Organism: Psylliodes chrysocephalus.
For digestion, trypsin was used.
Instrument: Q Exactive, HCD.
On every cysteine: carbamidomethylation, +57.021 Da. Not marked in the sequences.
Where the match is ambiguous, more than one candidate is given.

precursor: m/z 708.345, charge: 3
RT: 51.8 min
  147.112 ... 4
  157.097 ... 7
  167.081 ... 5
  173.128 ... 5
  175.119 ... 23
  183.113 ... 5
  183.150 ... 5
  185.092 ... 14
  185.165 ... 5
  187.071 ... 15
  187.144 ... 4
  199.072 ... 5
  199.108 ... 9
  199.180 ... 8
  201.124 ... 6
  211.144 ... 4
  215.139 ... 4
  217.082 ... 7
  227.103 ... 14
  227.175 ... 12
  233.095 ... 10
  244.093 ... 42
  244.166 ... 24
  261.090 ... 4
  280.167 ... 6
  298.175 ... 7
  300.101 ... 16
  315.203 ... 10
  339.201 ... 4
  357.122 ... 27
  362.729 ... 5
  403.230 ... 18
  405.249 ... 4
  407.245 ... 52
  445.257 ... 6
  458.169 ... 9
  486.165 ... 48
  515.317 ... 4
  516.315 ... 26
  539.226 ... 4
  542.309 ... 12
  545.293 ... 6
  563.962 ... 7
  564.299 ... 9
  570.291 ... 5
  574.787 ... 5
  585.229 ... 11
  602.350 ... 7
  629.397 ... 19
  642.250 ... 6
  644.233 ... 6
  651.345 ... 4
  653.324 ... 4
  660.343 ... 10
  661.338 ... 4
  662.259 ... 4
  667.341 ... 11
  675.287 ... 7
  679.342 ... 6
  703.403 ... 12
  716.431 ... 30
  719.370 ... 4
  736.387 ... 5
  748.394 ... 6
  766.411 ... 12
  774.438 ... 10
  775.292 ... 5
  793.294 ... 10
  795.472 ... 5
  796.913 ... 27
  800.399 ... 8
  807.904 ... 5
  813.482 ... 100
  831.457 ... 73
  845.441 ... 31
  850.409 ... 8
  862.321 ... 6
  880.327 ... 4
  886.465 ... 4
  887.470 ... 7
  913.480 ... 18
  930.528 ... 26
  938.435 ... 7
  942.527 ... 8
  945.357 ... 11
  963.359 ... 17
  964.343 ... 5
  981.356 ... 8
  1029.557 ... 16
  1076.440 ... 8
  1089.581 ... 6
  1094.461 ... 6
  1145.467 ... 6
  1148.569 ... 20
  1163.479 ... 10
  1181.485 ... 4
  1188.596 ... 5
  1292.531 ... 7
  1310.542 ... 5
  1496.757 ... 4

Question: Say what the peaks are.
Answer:
175.119	y1
403.230	y3
516.315	y4
629.397	y5
315.203	y5(2+)
716.431	y6
813.482	y7
407.245	y7(2+)
942.527	y8
1029.557	y9
261.090	b2
662.259	b5
793.294	b6
880.327	b7
1094.461	b9
1181.485	b10
1310.542	b11
795.472	y7-H2O
775.292	b6-H2O
862.321	b7-H2O
1163.479	b10-H2O
1292.531	b11-H2O
233.095	a2
280.167	int PSL-H2O
298.175	int PSL

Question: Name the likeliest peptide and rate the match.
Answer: EMYTHMSTLSEPSLIIDR
P(correct): 99%
Other candidates: none

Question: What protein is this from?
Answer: 1,4-alpha-glucan branching enzyme (PSYICH_LOCUS12677, A0A9P0GJT3), residues 492 to 509.

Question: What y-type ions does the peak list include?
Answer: y1, y3, y4, y5, y6, y7, y8 and y9.

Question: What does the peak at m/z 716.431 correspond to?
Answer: The peak at m/z 716.431 is the ion y6, which here means the last 6 residues (SLIIDR), charge 1+.